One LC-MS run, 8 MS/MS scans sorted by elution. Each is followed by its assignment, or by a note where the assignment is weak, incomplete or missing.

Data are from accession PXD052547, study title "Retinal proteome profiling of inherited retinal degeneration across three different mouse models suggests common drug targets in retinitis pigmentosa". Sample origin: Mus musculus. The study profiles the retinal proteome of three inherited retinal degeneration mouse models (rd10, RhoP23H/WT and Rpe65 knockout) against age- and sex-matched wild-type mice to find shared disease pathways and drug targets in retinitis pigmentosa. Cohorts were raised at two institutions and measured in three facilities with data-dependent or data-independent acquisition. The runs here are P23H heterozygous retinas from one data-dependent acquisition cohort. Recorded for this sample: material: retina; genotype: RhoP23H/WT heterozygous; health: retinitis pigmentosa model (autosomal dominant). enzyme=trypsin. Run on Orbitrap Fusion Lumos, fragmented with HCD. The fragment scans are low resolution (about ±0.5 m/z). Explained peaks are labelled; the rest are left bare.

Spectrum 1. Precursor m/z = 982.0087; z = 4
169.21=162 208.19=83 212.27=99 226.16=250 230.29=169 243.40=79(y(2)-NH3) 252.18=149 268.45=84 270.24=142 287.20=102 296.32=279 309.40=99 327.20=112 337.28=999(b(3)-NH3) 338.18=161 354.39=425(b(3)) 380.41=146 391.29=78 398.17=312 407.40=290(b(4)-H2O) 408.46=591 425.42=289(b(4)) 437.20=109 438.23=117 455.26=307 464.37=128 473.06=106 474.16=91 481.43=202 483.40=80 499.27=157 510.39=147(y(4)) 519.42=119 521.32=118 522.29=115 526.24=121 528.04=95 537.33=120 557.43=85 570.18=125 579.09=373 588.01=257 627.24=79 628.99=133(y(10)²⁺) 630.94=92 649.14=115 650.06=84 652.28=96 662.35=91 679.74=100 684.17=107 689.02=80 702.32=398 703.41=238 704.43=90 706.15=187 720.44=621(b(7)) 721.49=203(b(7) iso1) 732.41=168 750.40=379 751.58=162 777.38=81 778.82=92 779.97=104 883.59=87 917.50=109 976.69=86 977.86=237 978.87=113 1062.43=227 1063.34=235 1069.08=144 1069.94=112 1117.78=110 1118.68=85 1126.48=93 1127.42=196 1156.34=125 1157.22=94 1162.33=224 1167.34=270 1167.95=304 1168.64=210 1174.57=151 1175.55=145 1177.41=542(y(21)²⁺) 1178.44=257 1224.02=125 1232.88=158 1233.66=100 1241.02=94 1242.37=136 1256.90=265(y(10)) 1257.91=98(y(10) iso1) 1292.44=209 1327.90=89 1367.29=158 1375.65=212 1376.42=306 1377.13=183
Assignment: QPQAPPTPQQTPATQTQGLPTQAQATPQHQQQHLLK selected as M+1, 85%
Calculated mass: 3923.0038 Da; Intensity explained: 23%; Cleavages seen: 6 of 35; Residues the ladder does not order: Q1-Q3, P5-T7, P8-Q15, T16-T26, P27-Q32, H33-K36

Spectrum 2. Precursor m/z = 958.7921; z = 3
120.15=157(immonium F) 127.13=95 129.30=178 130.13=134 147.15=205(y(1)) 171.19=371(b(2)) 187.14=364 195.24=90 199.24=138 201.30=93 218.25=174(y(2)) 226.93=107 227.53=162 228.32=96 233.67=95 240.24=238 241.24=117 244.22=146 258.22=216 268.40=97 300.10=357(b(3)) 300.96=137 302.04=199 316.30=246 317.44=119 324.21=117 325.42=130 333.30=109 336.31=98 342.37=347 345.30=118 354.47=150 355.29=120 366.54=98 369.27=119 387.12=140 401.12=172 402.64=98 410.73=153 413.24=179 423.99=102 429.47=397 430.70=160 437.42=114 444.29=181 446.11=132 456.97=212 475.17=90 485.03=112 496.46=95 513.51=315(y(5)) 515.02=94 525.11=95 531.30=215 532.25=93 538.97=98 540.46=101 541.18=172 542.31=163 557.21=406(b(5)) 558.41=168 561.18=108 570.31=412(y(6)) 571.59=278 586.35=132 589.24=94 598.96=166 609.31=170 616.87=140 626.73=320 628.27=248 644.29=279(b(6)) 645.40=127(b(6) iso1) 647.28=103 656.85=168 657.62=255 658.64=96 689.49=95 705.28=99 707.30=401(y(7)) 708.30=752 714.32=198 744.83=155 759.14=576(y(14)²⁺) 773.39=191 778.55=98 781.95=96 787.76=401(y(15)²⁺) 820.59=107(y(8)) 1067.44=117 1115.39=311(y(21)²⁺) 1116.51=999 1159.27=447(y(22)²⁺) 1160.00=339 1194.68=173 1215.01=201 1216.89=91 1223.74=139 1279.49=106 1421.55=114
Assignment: IGEEQSPEDAEDGPPELLFIHGGHTAK selected as M+1, 80%

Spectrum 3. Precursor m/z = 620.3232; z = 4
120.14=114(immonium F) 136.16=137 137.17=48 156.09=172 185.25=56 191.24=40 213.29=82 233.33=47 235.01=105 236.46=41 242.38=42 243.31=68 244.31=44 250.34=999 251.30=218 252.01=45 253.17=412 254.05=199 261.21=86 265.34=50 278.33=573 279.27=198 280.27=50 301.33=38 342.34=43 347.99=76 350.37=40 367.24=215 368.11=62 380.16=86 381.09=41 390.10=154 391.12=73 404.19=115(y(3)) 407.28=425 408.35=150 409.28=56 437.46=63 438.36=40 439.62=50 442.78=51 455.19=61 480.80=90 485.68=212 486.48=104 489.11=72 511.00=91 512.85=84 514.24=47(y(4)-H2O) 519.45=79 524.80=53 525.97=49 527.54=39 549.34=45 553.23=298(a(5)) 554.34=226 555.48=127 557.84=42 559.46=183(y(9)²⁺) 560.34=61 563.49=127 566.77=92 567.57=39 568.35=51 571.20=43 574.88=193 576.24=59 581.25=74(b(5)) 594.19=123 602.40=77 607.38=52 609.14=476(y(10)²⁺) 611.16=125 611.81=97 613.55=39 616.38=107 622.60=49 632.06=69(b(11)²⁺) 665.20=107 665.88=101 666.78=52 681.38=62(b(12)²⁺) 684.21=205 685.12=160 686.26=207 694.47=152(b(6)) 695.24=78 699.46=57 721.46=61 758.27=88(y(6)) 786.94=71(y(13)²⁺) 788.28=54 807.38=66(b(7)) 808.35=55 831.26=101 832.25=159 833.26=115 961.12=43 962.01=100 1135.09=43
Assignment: IDTHNIIVN(+0.98)QLVFPDPEKPC(+57.02)K, 40% or IDTHNIIVNQ(+0.98)LVFPDPEKPC(+57.02)K, 25%
The peaks do not settle the modification site.

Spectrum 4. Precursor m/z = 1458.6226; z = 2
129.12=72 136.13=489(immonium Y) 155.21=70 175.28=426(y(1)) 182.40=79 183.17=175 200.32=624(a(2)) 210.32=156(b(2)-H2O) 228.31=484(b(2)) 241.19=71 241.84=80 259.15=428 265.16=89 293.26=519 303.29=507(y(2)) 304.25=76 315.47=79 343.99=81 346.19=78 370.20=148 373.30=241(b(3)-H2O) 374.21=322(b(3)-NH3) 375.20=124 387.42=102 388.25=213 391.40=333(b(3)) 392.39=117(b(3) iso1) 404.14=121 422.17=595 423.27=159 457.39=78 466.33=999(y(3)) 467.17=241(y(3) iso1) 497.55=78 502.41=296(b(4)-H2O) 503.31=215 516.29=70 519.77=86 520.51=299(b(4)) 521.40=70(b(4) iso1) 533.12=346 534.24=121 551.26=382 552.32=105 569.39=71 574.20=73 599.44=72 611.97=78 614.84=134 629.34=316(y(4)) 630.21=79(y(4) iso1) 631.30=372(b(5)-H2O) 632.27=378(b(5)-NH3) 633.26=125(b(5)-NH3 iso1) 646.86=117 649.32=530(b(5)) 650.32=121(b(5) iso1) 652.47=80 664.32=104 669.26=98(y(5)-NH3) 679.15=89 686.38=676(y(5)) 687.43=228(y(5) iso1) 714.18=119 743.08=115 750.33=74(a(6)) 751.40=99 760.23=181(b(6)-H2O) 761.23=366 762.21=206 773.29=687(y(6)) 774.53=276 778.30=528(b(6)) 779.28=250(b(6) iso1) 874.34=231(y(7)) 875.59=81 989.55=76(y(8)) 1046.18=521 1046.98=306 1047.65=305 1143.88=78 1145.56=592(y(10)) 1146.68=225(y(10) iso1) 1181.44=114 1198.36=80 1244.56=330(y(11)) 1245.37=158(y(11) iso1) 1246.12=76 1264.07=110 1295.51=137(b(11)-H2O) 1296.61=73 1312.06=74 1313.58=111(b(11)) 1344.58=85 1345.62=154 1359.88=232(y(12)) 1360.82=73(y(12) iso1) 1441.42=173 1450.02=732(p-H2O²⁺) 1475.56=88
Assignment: QVYEEEYGSN(+0.98)LEDDVVGDTSGYYQR, 40% or QVYEEEYGSNLEDDVVGDTSGYYQR selected as M+1, 35%
Deamidation and a 13C precursor both add about 1 Da.

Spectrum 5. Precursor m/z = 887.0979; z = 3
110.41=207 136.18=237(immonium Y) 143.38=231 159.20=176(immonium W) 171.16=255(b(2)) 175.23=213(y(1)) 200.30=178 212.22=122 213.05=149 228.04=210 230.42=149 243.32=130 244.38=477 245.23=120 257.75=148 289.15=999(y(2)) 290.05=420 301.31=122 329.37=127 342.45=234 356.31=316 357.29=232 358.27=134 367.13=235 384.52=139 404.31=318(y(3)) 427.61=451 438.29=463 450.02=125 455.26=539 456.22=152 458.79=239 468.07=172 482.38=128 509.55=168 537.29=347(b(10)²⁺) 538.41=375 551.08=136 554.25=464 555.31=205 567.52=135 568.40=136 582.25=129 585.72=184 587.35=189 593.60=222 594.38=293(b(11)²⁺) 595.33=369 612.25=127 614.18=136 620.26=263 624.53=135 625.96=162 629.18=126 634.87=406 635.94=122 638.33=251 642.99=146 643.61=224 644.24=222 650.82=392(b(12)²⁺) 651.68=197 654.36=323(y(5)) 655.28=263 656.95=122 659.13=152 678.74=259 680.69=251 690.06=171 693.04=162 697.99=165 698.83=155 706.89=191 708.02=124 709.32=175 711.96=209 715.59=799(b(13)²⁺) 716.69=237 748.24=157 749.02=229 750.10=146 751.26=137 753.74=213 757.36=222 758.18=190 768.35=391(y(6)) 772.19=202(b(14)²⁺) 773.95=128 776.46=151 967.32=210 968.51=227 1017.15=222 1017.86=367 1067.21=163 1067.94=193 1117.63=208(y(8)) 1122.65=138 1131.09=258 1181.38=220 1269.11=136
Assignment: GIIQHAPNLENIELYWNSYN(+0.98)NR, 75% or GIIQHAPNLENIELYWNSYNN(+0.98)R, 20%
The peaks do not settle the modification site.

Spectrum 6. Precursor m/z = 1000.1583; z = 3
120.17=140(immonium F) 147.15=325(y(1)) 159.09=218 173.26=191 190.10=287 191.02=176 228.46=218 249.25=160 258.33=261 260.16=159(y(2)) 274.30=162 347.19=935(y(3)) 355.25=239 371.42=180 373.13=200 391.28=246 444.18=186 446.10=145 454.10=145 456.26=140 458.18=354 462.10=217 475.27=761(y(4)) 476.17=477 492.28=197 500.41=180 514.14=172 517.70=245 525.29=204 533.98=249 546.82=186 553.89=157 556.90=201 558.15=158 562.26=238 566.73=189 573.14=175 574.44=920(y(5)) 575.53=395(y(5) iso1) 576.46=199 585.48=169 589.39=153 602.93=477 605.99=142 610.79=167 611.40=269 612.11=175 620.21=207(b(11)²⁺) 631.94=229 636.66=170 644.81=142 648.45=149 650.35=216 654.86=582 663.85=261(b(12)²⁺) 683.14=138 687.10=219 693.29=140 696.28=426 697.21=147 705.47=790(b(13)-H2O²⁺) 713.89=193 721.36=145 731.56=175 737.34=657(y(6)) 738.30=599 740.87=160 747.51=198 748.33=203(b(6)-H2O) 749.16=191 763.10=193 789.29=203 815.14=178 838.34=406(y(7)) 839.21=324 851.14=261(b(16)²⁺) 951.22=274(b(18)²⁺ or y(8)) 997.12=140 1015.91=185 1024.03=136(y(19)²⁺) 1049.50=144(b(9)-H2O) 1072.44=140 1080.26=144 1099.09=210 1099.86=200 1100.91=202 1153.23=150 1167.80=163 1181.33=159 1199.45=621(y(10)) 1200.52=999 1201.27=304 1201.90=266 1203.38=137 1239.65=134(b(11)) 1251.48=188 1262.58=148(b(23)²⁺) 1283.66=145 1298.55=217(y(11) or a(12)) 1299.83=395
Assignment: QELEQ(+0.98)HSVDTASTSDAVTFITYVQSLK, 75% or QELEQHSVDTASTSDAVTFITYVQSLK selected as M+1, 15%

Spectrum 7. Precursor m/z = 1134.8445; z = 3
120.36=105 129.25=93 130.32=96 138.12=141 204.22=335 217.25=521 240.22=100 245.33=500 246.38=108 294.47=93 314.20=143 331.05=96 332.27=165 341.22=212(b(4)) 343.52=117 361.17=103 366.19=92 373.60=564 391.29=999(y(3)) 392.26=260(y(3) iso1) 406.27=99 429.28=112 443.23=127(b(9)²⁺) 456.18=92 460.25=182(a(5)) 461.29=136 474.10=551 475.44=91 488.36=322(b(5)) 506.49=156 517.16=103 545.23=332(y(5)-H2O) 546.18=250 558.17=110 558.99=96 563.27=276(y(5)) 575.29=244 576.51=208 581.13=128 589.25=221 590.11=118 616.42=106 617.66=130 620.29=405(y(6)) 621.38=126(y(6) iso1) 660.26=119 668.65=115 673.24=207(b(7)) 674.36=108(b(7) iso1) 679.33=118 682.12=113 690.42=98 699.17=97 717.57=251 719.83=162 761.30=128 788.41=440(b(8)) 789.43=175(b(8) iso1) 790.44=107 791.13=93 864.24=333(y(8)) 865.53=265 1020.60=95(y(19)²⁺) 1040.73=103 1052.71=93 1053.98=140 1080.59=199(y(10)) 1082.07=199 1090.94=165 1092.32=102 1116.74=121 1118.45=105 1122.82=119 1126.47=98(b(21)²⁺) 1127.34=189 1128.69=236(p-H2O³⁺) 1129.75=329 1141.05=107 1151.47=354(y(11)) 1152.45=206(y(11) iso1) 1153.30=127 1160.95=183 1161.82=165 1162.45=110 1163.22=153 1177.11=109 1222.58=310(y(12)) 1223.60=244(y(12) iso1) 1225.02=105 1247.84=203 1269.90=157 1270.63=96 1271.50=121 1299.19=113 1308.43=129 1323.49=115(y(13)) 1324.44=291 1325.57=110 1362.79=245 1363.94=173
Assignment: GADPFKGDPFQSDPFSEQQTAATDPFGGDPFK selected as M+1, 35% or GADPFKGDPFQ(+0.98)SDPFSEQQTAATDPFGGDPFK, 25% or GADPFKGDPFQSDPFSEQ(+0.98)QTAATDPFGGDPFK, 15% or GADPFKGDPFQSDPFSEQQ(+0.98)TAATDPFGGDPFK, 10%

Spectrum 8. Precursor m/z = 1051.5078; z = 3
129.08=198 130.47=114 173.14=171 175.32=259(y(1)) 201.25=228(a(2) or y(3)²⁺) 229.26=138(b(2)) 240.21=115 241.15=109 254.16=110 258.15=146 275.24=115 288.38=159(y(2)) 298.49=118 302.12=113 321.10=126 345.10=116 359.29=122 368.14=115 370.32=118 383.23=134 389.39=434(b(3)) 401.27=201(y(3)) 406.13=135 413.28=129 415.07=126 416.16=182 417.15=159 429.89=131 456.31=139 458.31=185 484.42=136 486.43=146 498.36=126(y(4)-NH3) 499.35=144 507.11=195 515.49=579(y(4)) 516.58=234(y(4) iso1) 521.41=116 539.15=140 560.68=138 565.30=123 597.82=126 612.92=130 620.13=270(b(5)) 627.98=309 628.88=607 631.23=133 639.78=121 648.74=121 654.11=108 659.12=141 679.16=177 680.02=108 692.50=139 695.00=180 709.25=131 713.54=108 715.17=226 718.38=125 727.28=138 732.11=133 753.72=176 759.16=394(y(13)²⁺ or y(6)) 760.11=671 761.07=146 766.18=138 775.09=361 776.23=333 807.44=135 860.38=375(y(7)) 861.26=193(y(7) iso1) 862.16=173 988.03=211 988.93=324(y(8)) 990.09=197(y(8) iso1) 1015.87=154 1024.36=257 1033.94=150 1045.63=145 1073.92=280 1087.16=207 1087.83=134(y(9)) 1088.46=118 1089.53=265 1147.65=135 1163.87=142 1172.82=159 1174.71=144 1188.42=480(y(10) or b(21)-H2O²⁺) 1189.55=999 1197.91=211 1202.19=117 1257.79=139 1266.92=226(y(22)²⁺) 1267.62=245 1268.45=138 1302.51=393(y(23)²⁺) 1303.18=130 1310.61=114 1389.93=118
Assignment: LDC(+57.02)C(+57.02)AGQDSLEKQEESITVQTMINILR selected as M+1, 45% or LDC(+57.02)C(+57.02)AGQDSLEKQEESITVQ(+0.98)TMINILR, 20% or LDC(+57.02)C(+57.02)AGQDSLEKQ(+0.98)EESITVQTMINILR, 15%